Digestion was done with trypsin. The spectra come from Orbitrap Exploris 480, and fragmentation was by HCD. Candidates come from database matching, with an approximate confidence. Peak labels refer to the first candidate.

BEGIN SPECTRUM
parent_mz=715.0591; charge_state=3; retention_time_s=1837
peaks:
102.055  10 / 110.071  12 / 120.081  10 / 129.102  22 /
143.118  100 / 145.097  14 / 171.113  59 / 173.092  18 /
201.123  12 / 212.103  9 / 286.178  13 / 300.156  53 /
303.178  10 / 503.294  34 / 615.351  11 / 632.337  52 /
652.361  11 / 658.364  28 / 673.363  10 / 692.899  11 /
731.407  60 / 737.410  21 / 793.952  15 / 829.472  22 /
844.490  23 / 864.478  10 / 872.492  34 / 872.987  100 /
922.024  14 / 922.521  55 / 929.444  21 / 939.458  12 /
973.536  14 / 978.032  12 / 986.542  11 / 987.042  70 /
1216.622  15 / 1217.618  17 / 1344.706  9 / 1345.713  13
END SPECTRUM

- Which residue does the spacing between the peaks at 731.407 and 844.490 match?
  Observed difference: 113.083. Matching residue: leucine or isoleucine (L/I). Residue mass: 113.084.

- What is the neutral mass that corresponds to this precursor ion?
  That works out to 2142.155 Da: (m/z − 1.00728) × 3.

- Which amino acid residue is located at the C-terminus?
  The residue is arginine (R).

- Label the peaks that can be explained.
  - 872.987: y16^2
- 143.118: a2
- 987.042: y18^2
- 731.407: y7
- 171.113: b2
- 922.521: y17^2
- 300.156: b3
- 632.337: y6
- 503.294: y5
- 658.364: y18^3
- 844.490: y8
- 829.472: y15^2
- 737.410: y13^2
- 1217.618: y11
- 793.952: y14^2
- 973.536: y9
- 1345.713: y12
- 978.032: y18-18^2
- 615.351: y17^3
- 652.361: b7-18
- 303.178: y3
- 864.478: y16-17^2
- 673.363: y12^2
- 102.055: Imm-E

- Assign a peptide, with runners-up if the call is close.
  GIEVSALKKN[Deamidated]EEIVESLGAR, 95%